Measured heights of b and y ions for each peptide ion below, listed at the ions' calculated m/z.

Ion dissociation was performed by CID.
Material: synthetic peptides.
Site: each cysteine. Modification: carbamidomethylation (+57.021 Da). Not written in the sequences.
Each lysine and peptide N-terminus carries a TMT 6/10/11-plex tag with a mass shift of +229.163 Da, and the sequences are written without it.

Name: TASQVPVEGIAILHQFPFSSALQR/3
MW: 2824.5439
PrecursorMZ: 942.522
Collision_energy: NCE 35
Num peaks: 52
303.178 2 y2
331.218 2 b1
402.255 4 b2
416.262 2 y3
453.246 2 y8²⁺
487.299 3 y4
489.287 5 b3
574.331 4 y5
590.809 3 y10²⁺
617.346 22 b4
659.339 17 y11²⁺
661.363 7 y6
715.881 16 y12²⁺
716.414 87 b5
772.423 8 y13²⁺
807.941 8 y14²⁺
808.431 11 y7
813.467 5 b6
823.477 26 b14²⁺
864.483 9 y15²⁺
887.507 69 b15²⁺
892.994 10 y16²⁺
905.484 100 y8
912.535 22 b7
957.515 3 y17²⁺
961.041 27 b16²⁺
1007.049 3 y18²⁺
1009.567 5 b17²⁺
1041.578 18 b8
1052.552 78 y9
1055.576 18 y19²⁺
1083.101 4 b18²⁺
1098.599 27 b9
1105.110 5 y20²⁺
1126.617 5 b19²⁺
1169.139 4 y21²⁺
1170.134 4 b20²⁺
1180.611 52 y10
1205.652 6 b21²⁺
1211.683 13 b10
1212.655 12 y22²⁺
1248.174 6 y23²⁺
1262.194 2 b22²⁺
1282.720 18 b11
1317.670 51 y11
1326.223 8 b23²⁺
1395.804 20 b12
1430.754 18 y12
1508.889 25 b13
1543.838 5 y13
1614.875 4 y14
1727.959 5 y15

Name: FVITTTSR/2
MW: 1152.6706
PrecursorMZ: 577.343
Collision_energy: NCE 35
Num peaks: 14
175.119 16 y1
262.151 3 y2
363.199 5 y3
377.239 70 b1
464.246 11 y4
476.307 72 b2
565.294 29 y5
589.391 43 b3
678.378 65 y6
690.439 39 b4
777.446 100 y7
791.486 31 b5
892.534 24 b6
979.566 23 b7

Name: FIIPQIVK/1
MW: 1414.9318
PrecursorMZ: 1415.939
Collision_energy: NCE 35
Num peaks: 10
475.344 5 y2
490.323 12 b2
588.428 5 y3
603.407 30 b3
813.540 100 y5
828.518 11 b5
926.624 13 y6
941.602 20 b6
1039.708 11 y7
1040.671 27 b7

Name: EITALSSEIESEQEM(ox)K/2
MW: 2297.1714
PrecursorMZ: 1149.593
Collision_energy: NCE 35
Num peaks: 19
359.213 22 b1
376.276 22 y1
472.297 44 b2
573.345 44 b3
644.382 78 b4
757.466 100 b5
780.412 11 y4
827.906 11 y12²⁺
844.498 44 b6
913.948 22 y14²⁺
931.530 11 b7
996.487 33 y6
1060.572 56 b8
1125.530 22 y7
1173.656 33 b9
1238.614 22 y8
1302.699 44 b10
1454.688 11 y10
1541.720 22 y11

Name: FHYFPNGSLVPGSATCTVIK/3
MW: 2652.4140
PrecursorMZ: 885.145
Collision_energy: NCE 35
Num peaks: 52
339.184 2 b3²⁺
345.242 1 y4²⁺
376.276 26 y1
377.239 5 b1
412.718 2 b4²⁺
425.257 1 y5²⁺
461.245 2 b5²⁺
475.781 3 y6²⁺
489.360 27 y2
514.298 3 b2
518.266 3 b6²⁺
546.777 7 b7²⁺
583.326 2 y9²⁺
588.428 10 y3
590.293 16 b8²⁺
631.852 87 y10²⁺
646.835 29 b9²⁺
677.361 9 b3
681.387 15 y11²⁺
689.476 12 y4
696.369 100 b10²⁺
737.929 5 y12²⁺
744.896 6 b11²⁺
773.406 6 b12²⁺
781.445 4 y13²⁺
809.955 4 y14²⁺
816.922 4 b13²⁺
824.429 33 b4
849.507 21 y5
852.441 8 b14²⁺
866.977 9 y15²⁺
902.965 3 b15²⁺
915.503 6 y16²⁺
921.482 2 b5
950.554 19 y6
982.980 6 b16²⁺
989.037 4 y17²⁺
1021.591 9 y7
1033.504 9 b17²⁺
1035.525 3 b6
1070.569 2 y18²⁺
1083.038 31 b18²⁺
1092.546 3 b7
1108.623 5 y8
1139.099 2 y19²⁺
1139.580 20 b19²⁺
1165.645 6 y9
1179.578 4 b8
1262.698 90 y10
1292.662 5 b9
1361.766 3 y11
1391.731 45 b10

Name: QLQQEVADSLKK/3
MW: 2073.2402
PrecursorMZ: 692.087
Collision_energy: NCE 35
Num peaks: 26
358.229 10 b1
367.270 2 y2²⁺
376.276 8 y1
423.812 2 y3²⁺
467.328 100 y4²⁺
471.313 7 b2
524.842 4 y5²⁺
560.361 5 y6²⁺
599.371 8 b3
609.895 12 y7²⁺
674.416 4 y8²⁺
727.430 3 b4
733.534 5 y2
738.445 6 y9²⁺
846.618 2 y3
849.993 3 b11²⁺
856.473 9 b5
859.017 16 y11²⁺
933.650 5 y4
955.541 5 b6
1026.578 3 b7
1048.677 3 y5
1119.714 4 y6
1141.605 28 b8
1218.782 1 y7
1228.637 1 b9

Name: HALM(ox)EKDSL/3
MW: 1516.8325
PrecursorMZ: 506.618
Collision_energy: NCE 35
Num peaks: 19
219.134 14 y2
276.179 43 b3²⁺
334.161 5 y3
349.696 86 b4²⁺
367.229 29 b1
410.734 14 y5²⁺
414.218 57 b5²⁺
438.266 57 b2
484.252 100 y6²⁺
540.794 14 y7²⁺
551.350 100 b3
576.313 5 y8²⁺
592.847 90 b6²⁺
650.360 57 b7²⁺
691.419 24 y4
693.876 19 b8²⁺
698.386 10 b4
820.461 43 y5
967.497 14 y6

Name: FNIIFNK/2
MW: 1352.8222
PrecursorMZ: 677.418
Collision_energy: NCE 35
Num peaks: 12
376.276 36 y1
377.239 33 b1
490.319 37 y2
491.282 71 b2
604.366 85 b3
637.387 100 y3
717.450 66 b4
750.471 97 y4
863.555 32 y5
864.518 43 b5
977.598 56 y6
978.561 44 b6

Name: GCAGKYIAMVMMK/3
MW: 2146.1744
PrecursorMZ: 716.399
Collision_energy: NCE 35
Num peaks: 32
287.192 3 b1
376.276 30 y1
447.222 7 b2
466.773 18 b5²⁺
507.316 34 y2
518.259 4 b3
526.797 4 y7²⁺
548.305 49 b6²⁺
575.281 4 b4
604.847 73 b7²⁺
608.329 3 y8²⁺
638.357 62 y3
640.365 89 b8²⁺
705.886 49 b9²⁺
737.425 34 y4
755.420 100 b10²⁺
786.958 4 y9²⁺
815.468 12 y10²⁺
820.940 61 b11²⁺
850.987 9 y11²⁺
868.466 36 y5
886.460 22 b12²⁺
931.002 5 y12²⁺
932.539 3 b5
939.503 45 y6
1052.587 12 y7
1095.602 4 b6
1208.686 3 b7
1215.650 7 y8
1279.723 2 b8
1410.764 2 b9
1509.832 2 b10